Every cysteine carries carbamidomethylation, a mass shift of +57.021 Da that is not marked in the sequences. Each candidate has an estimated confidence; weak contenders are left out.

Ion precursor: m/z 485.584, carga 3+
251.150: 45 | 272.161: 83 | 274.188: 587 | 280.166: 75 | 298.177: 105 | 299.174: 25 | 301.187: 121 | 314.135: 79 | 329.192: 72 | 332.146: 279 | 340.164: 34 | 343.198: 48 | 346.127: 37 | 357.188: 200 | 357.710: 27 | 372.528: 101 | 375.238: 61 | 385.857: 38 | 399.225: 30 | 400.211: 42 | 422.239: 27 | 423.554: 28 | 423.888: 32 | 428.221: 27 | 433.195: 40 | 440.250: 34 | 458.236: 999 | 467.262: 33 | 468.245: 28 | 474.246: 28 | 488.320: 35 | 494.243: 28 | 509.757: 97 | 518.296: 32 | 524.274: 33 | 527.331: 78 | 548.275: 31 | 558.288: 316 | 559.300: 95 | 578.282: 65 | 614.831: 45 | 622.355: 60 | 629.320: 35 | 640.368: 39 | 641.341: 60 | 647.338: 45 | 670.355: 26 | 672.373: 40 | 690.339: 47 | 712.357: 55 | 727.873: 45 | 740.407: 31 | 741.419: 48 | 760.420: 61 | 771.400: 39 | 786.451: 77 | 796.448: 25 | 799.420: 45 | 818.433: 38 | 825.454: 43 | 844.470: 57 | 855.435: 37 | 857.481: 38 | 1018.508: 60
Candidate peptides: {"SVIHYN[+0.9840]DHITVR": "99%"}
Formula: C64H99N19O20
Monoisotopic mass: 1453.7314 Da
Intensity explained: 22%
Backbone bonds with an ion: 8 of 11
Source protein: Restriction/modification enzyme (MXAN_1808, Q1DBB9)
Protein positions: 1552-1563
Order not shown by the fragments: S1-V2, D7-H8, V11-R12
Identified fragments: 274.188 is y2, 509.757 is y8 2+, 578.282 is y9 2+, 375.238 is y3, 1018.508 is y8, 727.873 is precursor 2+, 385.857 is y9 3+, 855.435 is y7, 488.320 is y4, 423.888 is y10 3+ 13C, 740.407 is y6, 423.554 is y10 3+, 428.221 is y7 2+

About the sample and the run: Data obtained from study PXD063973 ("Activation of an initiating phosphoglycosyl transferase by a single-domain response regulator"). Source species: Myxococcus xanthus DK 1622. Recorded for this sample: strain: DK1622 background; material: cells. Proteolysis: trypsin. MS/MS on Orbitrap Exploris 480, fragmentation by HCD.